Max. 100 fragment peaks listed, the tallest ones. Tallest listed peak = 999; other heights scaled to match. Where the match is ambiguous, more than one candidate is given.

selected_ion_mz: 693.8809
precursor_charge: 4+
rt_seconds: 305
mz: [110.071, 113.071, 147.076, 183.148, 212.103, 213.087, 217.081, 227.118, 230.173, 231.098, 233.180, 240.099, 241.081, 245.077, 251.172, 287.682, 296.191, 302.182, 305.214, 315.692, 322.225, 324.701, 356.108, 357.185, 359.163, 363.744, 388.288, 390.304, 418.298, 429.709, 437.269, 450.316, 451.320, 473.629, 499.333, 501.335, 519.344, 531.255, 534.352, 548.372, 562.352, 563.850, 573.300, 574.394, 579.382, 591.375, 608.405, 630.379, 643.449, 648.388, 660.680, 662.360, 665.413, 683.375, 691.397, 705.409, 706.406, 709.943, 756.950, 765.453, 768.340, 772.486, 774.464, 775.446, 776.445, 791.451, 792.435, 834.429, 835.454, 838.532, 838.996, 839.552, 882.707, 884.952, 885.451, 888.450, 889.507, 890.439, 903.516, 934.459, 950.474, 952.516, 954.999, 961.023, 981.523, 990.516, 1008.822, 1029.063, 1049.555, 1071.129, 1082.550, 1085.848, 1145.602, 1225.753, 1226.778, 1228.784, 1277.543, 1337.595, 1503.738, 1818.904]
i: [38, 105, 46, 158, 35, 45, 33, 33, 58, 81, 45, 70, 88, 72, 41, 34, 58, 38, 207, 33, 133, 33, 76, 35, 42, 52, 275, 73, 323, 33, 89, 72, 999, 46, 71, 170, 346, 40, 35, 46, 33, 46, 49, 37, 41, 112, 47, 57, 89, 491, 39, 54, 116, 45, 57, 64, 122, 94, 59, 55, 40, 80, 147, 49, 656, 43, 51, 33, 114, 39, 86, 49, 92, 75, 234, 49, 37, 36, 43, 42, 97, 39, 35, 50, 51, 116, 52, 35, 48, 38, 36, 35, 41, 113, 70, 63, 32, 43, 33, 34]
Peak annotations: 451.32 -> y1 | 608.41 -> y2 | 418.30 -> b1 | 519.34 -> b2 | 648.39 -> b3 | 776.45 -> b4 | 709.94 -> b7^2 | 774.46 -> b8^2 | 839.00 -> b9^2 | 903.52 -> b10^2 | 961.02 -> b11^2 | 591.38 -> y2-NH3 | 296.19 -> y2-NH3^2 | 706.41 -> y3-NH3 | 835.45 -> y4-NH3 | 950.47 -> y5-NH3 | 1337.60 -> y8-NH3 | 884.95 -> y9-H2O^2 | 885.45 -> y9-NH3^2 | 990.52 -> y11-NH3^2 | 501.34 -> b2-H2O | 630.38 -> b3-H2O | 765.45 -> b8-H2O^2 | 952.52 -> b11-NH3^2 | 390.30 -> a1 | 213.09 -> int. TE-H2O | 217.08 -> int. ED-CO | 231.10 -> int. TE | 245.08 -> int. ED | 562.35 -> int. K[TMTpro]E | 643.45 -> int. PLK[TMTpro] | 691.40 -> int. K[TMTpro]EE | 772.49 -> int. PLK[TMTpro]E | 305.21 -> tag ion
Best match: [TMTpro]-ITEQPLK[TMTpro]EEEDEDR[Deamidated]K[TMTpro]
Confidence in the match: fairly high
Molecular formula: C101[13C]21H201N23[15N]6O42
Calculated monoisotopic mass: 2771.5011 Da
Mass error: -2.4 ppm
Share of listed intensity explained: 59%
Backbone bonds with an ion: 11 of 14
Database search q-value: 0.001
Protein's organism: Homo sapiens

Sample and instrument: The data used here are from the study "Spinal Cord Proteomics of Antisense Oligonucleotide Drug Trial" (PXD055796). The origin of the sample is Homo sapiens. Experimental condition: run type: fraction series; material: spinal cord tissue; extract: high-pH reversed-phase peptide fraction; fraction: 55. Proteins were cut into peptides with trypsin. Setup: Orbitrap Astral, HCD.